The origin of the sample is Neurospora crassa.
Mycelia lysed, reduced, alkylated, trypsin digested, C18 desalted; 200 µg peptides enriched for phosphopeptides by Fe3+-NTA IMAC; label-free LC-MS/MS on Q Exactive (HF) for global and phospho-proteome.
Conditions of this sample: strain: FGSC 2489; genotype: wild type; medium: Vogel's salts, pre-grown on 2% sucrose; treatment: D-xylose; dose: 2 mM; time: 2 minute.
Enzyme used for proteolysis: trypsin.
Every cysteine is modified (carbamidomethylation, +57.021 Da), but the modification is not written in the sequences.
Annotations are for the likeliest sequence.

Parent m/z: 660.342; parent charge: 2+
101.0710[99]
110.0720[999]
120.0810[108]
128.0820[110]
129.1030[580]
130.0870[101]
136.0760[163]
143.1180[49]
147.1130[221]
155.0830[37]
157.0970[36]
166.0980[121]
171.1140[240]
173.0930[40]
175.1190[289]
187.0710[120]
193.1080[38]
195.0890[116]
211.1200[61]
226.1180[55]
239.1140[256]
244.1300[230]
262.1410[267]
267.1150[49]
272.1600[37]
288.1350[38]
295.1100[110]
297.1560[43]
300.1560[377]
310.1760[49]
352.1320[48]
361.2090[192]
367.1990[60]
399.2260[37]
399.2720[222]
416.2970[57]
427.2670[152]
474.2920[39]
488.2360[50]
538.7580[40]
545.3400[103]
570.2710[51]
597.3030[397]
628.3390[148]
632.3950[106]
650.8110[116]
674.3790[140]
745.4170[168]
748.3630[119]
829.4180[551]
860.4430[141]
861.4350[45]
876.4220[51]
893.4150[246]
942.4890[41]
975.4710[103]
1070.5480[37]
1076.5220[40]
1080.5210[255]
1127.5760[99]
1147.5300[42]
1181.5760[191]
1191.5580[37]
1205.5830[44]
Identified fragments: 175.1190: y1 | 226.1180: b3-17 | 297.1560: b4-17 | 399.2720: a5 | 427.2670: b5 | 628.3390: precursor-64^2 | 829.4180: y9-64 | 893.4150: y9 | 1127.5760: y13-64 | 1191.5580: y13
Sequences that fit:
  KGGALPATM[+15.9949]SGASR: 60%
Neutral mass: 1318.669 Da